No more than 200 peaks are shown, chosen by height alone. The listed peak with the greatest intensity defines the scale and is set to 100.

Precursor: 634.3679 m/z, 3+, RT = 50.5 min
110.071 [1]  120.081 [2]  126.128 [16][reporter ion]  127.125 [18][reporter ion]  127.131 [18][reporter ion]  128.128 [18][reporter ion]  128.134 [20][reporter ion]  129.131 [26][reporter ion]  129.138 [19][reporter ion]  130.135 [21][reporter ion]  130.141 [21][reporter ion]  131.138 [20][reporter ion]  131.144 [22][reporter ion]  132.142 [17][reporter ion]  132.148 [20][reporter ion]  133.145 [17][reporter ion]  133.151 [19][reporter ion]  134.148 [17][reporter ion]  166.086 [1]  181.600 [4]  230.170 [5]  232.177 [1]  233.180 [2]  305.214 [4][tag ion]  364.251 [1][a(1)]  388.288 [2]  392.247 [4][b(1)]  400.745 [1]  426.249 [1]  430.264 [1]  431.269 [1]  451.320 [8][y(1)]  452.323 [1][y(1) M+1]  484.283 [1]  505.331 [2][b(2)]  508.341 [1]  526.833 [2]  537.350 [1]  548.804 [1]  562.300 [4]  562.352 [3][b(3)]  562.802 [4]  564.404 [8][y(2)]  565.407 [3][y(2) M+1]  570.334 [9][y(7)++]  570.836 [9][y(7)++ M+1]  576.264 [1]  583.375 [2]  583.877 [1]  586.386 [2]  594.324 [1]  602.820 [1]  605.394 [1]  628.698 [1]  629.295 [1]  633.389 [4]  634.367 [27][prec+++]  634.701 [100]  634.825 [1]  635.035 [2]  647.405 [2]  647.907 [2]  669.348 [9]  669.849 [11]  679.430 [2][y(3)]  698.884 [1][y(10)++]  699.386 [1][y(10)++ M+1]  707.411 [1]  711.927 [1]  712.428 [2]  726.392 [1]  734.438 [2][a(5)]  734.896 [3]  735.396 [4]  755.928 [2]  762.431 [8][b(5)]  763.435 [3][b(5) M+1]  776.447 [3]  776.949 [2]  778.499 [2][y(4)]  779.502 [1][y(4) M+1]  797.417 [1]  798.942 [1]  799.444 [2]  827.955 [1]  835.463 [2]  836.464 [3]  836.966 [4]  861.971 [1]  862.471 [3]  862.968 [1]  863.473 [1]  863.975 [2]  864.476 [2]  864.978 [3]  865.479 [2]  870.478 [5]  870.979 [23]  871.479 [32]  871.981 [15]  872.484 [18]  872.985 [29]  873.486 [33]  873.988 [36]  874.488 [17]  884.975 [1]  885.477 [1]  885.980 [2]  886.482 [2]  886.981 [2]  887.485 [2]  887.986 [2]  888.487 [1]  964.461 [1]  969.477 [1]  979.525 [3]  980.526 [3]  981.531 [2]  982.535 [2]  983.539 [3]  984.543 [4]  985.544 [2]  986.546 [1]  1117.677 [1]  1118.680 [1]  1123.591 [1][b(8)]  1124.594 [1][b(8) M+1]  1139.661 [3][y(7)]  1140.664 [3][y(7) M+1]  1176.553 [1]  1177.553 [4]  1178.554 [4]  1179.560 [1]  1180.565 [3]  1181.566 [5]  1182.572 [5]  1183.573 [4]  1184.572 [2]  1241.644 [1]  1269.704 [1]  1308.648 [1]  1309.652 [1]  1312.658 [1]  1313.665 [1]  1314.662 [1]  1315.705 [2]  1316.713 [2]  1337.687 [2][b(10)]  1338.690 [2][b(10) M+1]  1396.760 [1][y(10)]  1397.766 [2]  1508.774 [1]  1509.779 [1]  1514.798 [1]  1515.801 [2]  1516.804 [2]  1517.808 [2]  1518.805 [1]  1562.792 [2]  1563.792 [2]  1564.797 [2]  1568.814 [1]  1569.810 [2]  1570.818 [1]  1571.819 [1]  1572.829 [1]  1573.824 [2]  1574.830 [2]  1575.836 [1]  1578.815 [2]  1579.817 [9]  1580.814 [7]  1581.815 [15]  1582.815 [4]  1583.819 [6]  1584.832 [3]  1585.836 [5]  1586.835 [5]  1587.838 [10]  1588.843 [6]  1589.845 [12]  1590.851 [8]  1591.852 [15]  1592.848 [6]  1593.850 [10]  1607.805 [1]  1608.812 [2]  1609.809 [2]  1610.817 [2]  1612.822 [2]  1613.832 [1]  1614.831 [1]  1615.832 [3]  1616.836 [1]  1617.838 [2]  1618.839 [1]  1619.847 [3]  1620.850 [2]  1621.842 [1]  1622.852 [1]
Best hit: [TMTpro]-SLGAEPLEVDLK[TMTpro] + a sodium ion in place of a proton (+21.982 Da) (site open), probability 40%

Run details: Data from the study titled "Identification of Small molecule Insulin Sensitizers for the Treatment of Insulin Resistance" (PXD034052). Sample from Mus musculus. Sample conditions: multiplex: pooled TMTpro-16plex channels of mixed experimental conditions. enzyme=trypsin. The fragmentation method was HCD, and the measurements were made on Orbitrap Eclipse.